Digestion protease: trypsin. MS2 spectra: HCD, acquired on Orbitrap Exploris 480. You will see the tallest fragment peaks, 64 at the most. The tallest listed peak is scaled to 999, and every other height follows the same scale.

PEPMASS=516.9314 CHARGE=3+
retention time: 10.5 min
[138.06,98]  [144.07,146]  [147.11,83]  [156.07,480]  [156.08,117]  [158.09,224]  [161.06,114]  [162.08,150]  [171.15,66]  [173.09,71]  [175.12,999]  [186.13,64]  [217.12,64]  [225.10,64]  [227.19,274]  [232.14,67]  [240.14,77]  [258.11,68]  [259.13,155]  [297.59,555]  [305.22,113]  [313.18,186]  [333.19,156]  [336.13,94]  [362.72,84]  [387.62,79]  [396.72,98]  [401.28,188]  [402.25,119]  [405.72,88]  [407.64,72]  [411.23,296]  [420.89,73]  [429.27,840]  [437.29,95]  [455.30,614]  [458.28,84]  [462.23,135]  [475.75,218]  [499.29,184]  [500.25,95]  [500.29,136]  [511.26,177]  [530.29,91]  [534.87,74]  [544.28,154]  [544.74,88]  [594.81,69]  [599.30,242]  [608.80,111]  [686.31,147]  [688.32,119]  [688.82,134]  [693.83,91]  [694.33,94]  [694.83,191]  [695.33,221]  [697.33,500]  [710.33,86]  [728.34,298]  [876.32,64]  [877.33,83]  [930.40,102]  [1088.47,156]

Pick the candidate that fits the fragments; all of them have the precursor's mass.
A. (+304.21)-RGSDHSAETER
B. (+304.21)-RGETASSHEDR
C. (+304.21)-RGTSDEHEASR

Answer: C
b and y ions matched: 3 for A, 3 for B and 12 for C.

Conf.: confident
Identified fragments: 158.09 y1-NH3+; 175.12 y1+; 305.22 tag ion; 333.19 y3+; 411.23 b5++; 462.23 y4+; 475.75 b6++; 511.26 p-NH3+++; 544.28 b7++; 544.74 y10++; 599.30 y5+; 608.80 b8++; 710.33 y6-H2O+; 728.34 y6+; 930.40 y8+; 1088.47 y10+